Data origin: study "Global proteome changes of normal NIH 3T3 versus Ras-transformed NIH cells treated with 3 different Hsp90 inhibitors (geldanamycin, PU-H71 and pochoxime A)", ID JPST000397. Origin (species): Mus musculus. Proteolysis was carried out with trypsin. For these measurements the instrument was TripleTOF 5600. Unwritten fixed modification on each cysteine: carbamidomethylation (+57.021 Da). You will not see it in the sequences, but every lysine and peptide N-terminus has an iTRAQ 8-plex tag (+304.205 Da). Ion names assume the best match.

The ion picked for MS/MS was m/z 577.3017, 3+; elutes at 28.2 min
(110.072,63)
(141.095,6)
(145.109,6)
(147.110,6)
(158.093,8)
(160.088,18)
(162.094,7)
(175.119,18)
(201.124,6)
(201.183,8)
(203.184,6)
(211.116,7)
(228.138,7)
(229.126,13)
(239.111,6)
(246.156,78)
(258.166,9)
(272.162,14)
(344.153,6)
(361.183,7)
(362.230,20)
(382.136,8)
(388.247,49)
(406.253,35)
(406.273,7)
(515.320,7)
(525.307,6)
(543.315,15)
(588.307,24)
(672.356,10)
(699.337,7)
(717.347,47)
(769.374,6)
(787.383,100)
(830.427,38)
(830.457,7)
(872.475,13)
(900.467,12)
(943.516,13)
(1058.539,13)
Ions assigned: 175.12 -> y1 +R, 246.16 -> y2 +A, 361.18 -> y3 +D, 588.31 -> y5 +NL, 717.35 -> y6 +E, 830.43 -> y7 +L, 943.52 -> y8 +I, 1058.54 -> y9 +D, 406.25 -> b1 +T, 543.32 -> b2 +H, 272.16 -> b2++, 672.36 -> b3 +E, 787.38 -> b4 +D, 900.47 -> b5 +I, 158.09 -> y1-NH3, 229.13 -> y2-NH3, 344.15 -> y3-NH3, 699.34 -> y6-H2O, 525.31 -> b2-H2O, 769.37 -> b4-H2O, 515.32 -> a2, 872.48 -> a5, 382.14 -> int(HED), 110.07 -> imm H
Sequence: THEDILENLDAR [almost certain]
Modified residues: only the fixed ones; Calculated monoisotopic mass: 1728.8949 Da; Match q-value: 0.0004; From protein: 3-mercaptopyruvate sulfurtransferase (Mpst, Q99J99); Location: 165-176; Organism: Mus musculus; Neutral mass: 1728.883 Da; Residues whose order the peaks leave open: N8-L9